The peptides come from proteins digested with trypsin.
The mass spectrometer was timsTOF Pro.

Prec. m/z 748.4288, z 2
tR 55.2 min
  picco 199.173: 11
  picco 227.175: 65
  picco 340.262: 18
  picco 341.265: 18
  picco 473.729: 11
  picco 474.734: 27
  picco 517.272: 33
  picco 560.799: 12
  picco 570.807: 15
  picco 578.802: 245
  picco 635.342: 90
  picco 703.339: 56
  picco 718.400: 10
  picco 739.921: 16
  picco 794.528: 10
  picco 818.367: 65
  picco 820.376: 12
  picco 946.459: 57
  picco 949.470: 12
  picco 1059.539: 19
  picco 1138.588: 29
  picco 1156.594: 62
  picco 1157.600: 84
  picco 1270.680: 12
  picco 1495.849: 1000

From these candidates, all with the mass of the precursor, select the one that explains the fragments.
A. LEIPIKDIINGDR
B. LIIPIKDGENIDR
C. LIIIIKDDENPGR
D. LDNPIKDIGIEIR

The answer is B, LIIPIKDGENIDR. The counts of b and y ions that match are 0 for A, 11 for B, 5 for C and 0 for D.

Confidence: 99%
Fragment assignments:
1495.849	parent+
578.802	y10++
635.342	y11++
1157.600	y10+ iso1
818.367	y7+
227.175	b2+
1156.594	y10+
946.459	y8+
703.339	y6+
517.272	y4+
1138.588	y10-H2O+
1059.539	y9+
340.262	b3+
739.921	parent-NH3++
473.729	y8++